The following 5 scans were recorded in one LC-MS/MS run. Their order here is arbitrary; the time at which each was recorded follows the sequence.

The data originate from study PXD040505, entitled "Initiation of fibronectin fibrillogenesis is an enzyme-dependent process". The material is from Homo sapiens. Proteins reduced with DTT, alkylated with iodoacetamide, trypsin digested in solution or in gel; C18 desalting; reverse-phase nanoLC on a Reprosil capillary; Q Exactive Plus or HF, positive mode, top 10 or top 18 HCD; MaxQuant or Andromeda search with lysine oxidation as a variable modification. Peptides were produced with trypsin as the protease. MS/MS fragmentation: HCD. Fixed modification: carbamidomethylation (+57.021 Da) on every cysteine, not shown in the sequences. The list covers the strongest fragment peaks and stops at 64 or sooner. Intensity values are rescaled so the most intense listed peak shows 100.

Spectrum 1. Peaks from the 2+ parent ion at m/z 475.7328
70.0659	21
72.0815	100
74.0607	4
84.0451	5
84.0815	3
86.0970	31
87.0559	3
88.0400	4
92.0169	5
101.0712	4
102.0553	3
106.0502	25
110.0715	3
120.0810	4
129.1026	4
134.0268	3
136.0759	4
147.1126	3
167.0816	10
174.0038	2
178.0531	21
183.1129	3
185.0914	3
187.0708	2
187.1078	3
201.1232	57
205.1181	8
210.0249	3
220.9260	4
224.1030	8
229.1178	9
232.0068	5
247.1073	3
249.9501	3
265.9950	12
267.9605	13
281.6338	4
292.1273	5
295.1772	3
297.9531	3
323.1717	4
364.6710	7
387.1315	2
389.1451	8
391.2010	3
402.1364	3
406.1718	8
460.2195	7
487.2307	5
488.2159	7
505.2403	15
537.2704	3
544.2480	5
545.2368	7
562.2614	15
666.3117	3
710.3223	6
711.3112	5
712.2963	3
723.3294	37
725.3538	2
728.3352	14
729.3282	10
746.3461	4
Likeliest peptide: QYNVGPSVS
Chance of being right: 0.99
Peaks accounted for:
- imm. P, 70.0659
- imm. V, 72.0815
- imm. Q-NH3, 84.0451
- imm. N, 87.0559
- y1-H2O, 88.0400
- a1, 101.0712
- y1, 106.0502
- imm. Y, 136.0759
- int(PS-H2O), 167.0816
- int(PS), 185.0914
- y2-H2O, 187.1078
- y2, 205.1181
- b2, 292.1273
- b3-NH3, 389.1451
- b3, 406.1718
- b4-H2O, 487.2307
- b4-NH3, 488.2159
- b4, 505.2403
- b5-H2O, 544.2480
- b5-NH3, 545.2368
- b5, 562.2614
- b7-H2O, 728.3352
- b7, 746.3461
tR = 27.3 min

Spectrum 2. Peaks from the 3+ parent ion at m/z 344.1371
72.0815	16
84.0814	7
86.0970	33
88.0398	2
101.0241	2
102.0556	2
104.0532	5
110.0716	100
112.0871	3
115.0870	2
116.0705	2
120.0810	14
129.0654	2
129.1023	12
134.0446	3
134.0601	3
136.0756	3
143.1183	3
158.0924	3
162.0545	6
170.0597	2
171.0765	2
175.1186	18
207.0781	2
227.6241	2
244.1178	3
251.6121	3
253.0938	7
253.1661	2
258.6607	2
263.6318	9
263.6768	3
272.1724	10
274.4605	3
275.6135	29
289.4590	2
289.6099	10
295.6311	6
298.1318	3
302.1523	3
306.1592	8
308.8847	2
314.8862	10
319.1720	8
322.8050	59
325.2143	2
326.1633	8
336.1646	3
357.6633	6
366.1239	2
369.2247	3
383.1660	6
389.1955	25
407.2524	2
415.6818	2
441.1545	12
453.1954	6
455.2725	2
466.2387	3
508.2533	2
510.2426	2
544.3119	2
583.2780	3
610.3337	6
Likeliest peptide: HDMGHM[Oxidation]MR
Chance of being right: 0.95
Peaks accounted for:
- imm. D, 88.0398
- imm. M, 104.0532
- imm. H, 110.0716
- imm. R-NH3, 112.0871
- y1-NH3, 158.0924
- y1, 175.1186
- b2, 253.0938
- y4-CH4SO²⁺, 263.6318
- b5²⁺, 289.6099
- y4²⁺, 295.6311
- y2, 306.1592
- precursor-CH4SO³⁺, 322.8050
- b3-H2O, 366.1239
- y3-CH4SO, 389.1955
- b4, 441.1545
- y3, 453.1954
- y5-CH4SO, 583.2780
tR = 14.7 min

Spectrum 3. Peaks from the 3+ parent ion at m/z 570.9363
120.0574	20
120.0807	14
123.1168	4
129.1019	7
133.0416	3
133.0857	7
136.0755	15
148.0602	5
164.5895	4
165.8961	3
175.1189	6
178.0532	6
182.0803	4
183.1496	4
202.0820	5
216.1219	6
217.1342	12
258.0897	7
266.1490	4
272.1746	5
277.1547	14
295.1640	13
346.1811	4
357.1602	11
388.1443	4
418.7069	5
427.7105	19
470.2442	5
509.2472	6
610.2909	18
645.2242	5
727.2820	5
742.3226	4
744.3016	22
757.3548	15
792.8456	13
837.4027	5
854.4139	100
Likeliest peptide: SNGEPCVLPFTYNGR
Chance of being right: 0.99
Peaks accounted for:
- imm. F, 120.0807
- imm. C(cam), 133.0416
- imm. Y, 136.0755
- y1, 175.1189
- b2, 202.0820
- int(PC), 258.0897
- y3, 346.1811
- int(PCV), 357.1602
- b4, 388.1443
- y7-H2O²⁺, 418.7069
- y7²⁺, 427.7105
- int(PCVL), 470.2442
- y4, 509.2472
- y5, 610.2909
- b6, 645.2242
- b7-NH3, 727.2820
- b7, 744.3016
- y6, 757.3548
- y7-NH3, 837.4027
- y7, 854.4139
tR = 37.6 min

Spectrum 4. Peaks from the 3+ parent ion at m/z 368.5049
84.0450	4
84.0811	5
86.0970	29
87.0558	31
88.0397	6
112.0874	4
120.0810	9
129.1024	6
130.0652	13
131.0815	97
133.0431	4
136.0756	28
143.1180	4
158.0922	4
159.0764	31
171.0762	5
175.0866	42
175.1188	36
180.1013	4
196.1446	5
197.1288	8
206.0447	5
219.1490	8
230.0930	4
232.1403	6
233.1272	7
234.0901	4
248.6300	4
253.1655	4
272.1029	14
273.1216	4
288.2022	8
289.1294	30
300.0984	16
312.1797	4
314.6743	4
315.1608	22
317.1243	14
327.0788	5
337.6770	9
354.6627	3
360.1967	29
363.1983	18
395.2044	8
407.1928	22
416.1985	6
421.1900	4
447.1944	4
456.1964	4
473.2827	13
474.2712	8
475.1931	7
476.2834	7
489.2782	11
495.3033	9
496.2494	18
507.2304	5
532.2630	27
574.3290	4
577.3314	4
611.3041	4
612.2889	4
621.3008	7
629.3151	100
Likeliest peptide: SANW[Oxidation]PYGHR
Chance of being right: 0.90
Peaks accounted for:
- imm. N, 87.0558
- imm. R-NH3, 112.0874
- a2, 131.0815
- imm. Y, 136.0756
- y1-NH3, 158.0922
- b2, 159.0764
- y1, 175.1188
- b3, 273.1216
- int(NW[Oxidation]-CO), 289.1294
- y2, 312.1797
- y5²⁺, 315.1608
- int(NW[Oxidation]), 317.1243
- y6²⁺, 416.1985
- b8-H2O²⁺, 456.1964
- b4, 475.1931
- y4, 532.2630
- y5-NH3, 612.2889
- y5, 629.3151
tR = 22.0 min

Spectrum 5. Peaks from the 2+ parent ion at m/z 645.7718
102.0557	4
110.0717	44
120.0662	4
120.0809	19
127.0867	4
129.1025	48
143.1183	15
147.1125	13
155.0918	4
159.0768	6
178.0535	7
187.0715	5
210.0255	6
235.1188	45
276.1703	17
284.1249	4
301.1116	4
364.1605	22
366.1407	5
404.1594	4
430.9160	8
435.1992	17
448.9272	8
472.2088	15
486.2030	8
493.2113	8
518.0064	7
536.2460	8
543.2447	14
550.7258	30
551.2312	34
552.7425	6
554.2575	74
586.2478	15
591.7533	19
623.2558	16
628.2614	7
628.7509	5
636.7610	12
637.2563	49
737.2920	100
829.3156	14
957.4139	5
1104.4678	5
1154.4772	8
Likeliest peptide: GEFKCDPHEAT
Chance of being right: 0.99
Peaks accounted for:
- y1-H2O, 102.0557
- imm. H, 110.0717
- y1, 120.0662
- imm. F, 120.0809
- a2, 159.0768
- b2, 187.0715
- int(PH), 235.1188
- int(FK), 276.1703
- int(PHE), 364.1605
- int(KCD), 404.1594
- int(PHEA), 435.1992
- b8²⁺, 486.2030
- y5-H2O, 536.2460
- b9²⁺, 550.7258
- int(FKCD), 551.2312
- y9²⁺, 552.7425
- y5, 554.2575
- b10²⁺, 586.2478
- precursor-H2O²⁺, 636.7610
- precursor-NH3²⁺, 637.2563
- b6, 737.2920
- y7, 829.3156
- y8, 957.4139
- y9, 1104.4678
- b10-NH3, 1154.4772
tR = 19.8 min